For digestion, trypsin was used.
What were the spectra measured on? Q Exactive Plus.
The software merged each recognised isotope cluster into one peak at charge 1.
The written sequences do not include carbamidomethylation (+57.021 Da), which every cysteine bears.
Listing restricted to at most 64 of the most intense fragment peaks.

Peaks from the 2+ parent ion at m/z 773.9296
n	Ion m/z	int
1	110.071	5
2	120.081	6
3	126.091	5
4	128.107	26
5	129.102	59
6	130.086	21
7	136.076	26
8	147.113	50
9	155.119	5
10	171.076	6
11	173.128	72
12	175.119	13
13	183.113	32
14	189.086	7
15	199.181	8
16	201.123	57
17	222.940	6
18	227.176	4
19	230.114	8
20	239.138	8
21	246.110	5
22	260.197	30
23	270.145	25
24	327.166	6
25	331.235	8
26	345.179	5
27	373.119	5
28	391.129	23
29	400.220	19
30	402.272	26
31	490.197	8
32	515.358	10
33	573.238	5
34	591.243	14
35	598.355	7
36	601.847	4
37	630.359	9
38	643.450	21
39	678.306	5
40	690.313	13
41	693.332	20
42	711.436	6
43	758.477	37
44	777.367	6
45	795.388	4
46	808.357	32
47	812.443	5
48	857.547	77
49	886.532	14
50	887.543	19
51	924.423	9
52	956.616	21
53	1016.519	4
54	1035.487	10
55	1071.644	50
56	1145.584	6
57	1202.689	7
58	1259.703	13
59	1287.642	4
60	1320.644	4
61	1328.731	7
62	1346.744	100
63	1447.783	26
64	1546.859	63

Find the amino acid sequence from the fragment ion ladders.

The precursor, m/z 773.9296 with charge state 2+, has neutral mass 1545.845 Da.

The y ions, taken from the C-terminus, build up from water plus a proton (19.018):
y1 147.113: +128.095 = K
y2 260.197: +113.084 = L/I
y3 331.235: +71.038 = A
y4 402.272: +71.037 = A
y5 515.358: +113.086 = L/I
y6 643.450: +128.092 = K
y7 758.477: +115.027 = D
y8 857.547: +99.070 = V
y9 956.616: +99.069 = V
y10 1071.644: +115.028 = D
y11 1202.689: +131.045 = M
y12 1259.703: +57.014 = G
y13 1346.744: +87.041 = S
y14 1447.783: +101.039 = T
Remaining mass between the last y ion and MH+: 99.07 = V

b series, read from the N-terminus, beginning at a proton (1.007):
b2 201.123: +200.116 = a gap, perhaps L/I + S, or T + V
b4 345.179: +144.056 = a gap, perhaps G + S
b6 591.243: +246.064 = a gap, perhaps D + M
b7 690.313: +99.070 = V
b? 1145.584: +455.271 = an unassigned stretch

matched_peptide = VTSGMDVVDKIAALK; calculated_mass = 1545.844 Da. The mass differences alone cannot distinguish L from I.

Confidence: 0.99
Peak annotations:
147.11 → y1
260.20 → y2
331.24 → y3
402.27 → y4
515.36 → y5
643.45 → y6
758.48 → y7
857.55 → y8
956.62 → y9
1071.64 → y10
1202.69 → y11
601.85 → y11 2+
1259.70 → y12
630.36 → y12 2+
1346.74 → y13
1447.78 → y14
201.12 → b2
345.18 → b4
591.24 → b6
690.31 → b7
1145.58 → b11
129.10 → y1-H2O
130.09 → y1-NH3
1328.73 → y13-H2O
183.11 → b2-H2O
270.15 → b3-H2O
327.17 → b4-H2O
573.24 → b6-H2O
173.13 → a2
1546.86 → precursor
171.08 → internal TS-H2O
189.09 → internal TS
246.11 → internal TSG
391.13 → internal SGMD